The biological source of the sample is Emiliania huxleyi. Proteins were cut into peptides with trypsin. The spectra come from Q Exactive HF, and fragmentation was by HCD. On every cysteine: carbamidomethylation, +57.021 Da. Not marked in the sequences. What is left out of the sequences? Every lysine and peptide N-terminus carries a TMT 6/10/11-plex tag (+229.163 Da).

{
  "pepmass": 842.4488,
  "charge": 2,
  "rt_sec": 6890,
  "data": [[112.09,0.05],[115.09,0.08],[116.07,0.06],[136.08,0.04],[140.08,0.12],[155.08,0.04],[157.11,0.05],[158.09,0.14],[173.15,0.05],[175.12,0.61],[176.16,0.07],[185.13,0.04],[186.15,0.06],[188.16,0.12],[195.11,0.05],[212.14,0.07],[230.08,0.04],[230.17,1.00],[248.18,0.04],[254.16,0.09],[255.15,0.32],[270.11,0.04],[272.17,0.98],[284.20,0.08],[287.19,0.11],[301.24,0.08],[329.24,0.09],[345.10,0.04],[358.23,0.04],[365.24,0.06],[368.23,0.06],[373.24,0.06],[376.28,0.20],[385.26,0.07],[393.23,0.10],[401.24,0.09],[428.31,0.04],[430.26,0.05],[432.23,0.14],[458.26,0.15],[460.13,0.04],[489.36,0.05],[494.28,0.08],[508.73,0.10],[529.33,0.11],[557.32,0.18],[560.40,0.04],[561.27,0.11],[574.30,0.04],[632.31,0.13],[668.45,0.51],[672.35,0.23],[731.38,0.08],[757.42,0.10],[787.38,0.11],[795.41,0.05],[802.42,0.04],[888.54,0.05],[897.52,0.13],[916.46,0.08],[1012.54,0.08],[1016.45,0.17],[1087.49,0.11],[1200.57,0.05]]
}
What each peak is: 230.17 -> tag ion | 272.17 -> y(2) | 175.12 -> y(1) | 668.45 -> y(6) | 255.15 -> y(2)-NH3 | 672.35 -> b(5) | 557.32 -> b(4) | 1016.45 -> b(8) | 458.26 -> b(3) | 158.09 -> y(1)-NH3 | 897.52 -> y(8) | 1087.49 -> b(9) | 529.33 -> a(4) | 787.38 -> b(6) | 287.19 -> b(1) | 254.16 -> y(2)-H2O | 401.24 -> b(2) | 1012.54 -> y(9) | 284.20 -> int ALV | 385.26 -> y(3) | 373.24 -> a(2) | 368.23 -> y(3)-NH3 | 112.09 -> imm. R-NH3 | 1200.57 -> b(10) | 430.26 -> a(3) | 157.11 -> y(1)-H2O | 460.13 -> int DDND | 185.13 -> int AL | 230.08 -> int DN | 345.10 -> int DDN
Rank 1: GNGVDDNDALVLPR, 0.99
Molecular formula: C68[13C]4H119N20[15N]O25 | Precursor mass error: +2.4 ppm | Explained intensity: 69%